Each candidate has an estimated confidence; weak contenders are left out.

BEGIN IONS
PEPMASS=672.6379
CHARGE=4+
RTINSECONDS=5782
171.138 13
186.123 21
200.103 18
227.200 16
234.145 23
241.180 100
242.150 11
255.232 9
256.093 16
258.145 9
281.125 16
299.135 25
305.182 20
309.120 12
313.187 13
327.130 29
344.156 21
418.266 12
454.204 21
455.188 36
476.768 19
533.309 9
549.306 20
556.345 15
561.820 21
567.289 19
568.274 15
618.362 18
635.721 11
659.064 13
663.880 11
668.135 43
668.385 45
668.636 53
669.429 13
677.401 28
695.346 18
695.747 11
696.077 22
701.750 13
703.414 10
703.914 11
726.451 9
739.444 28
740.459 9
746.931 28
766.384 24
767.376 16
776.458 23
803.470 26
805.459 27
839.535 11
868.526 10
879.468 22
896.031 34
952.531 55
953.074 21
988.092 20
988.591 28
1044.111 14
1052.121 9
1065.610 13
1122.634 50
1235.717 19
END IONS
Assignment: QGSAQIQALGKLSGILGIFQKMIASK - 99%
Mods: none; Formula: C120H207N33O34S; Theoretical neutral mass: 2686.5204 Da; Share of listed intensity explained: 72%; Backbone bonds with an ion: 18 of 25; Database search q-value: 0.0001; Protein: Exportin-2 (Cse1, Q9XZU1); Location: 719-744; Precursor neutral mass: 2686.522 Da
Peak assignments: 186.123 -> int. GK | 200.103 -> int. AQ | 234.145 -> y2 | 242.150 -> int. QI | 256.093 -> b3-NH3 | 258.145 -> int. LSG | 305.182 -> y3 | 313.187 -> int. AQI | 327.130 -> b4-NH3 | 344.156 -> b4 | 418.266 -> y4 | 454.204 -> b5-H2O | 455.188 -> b5-NH3 | 476.768 -> y8++ | 533.309 -> y9++ | 549.306 -> y5 | 561.820 -> y10++ | 567.289 -> b6-H2O | 568.274 -> b6-NH3 | 618.362 -> y11++ | 659.064 -> y19+++ | 668.135 -> parent-H2O++++ | 668.385 -> parent-NH3++++ | 668.636 -> parent-NH3++++ iso1 | 677.401 -> y6 | 695.346 -> b7-H2O | 701.750 -> y20+++ | 703.414 -> y13++ | 703.914 -> y13++ iso1 | 739.444 -> y21+++ | 746.931 -> y14++ | 766.384 -> b8-H2O | 803.470 -> y15++ | 805.459 -> y7 | 879.468 -> b9-H2O | 896.031 -> y17++ | 952.531 -> y8 | 988.092 -> y19++ | 988.591 -> y19++ iso1 | 1052.121 -> y20++ | 1065.610 -> y9 | 1122.634 -> y10 | 1235.717 -> y11

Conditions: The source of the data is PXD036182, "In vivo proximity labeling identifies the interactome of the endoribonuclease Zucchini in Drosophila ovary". The sample originates from Drosophila melanogaster. Conditions of this sample: material: ovary; genotype: transgenic Zucchini-TurboID; treatment: bait: Zucchini-TurboID; extract: streptavidin-enriched biotinylated peptides. Enzyme: trypsin. The instrument in this experiment was Orbitrap Eclipse; ions were fragmented by HCD.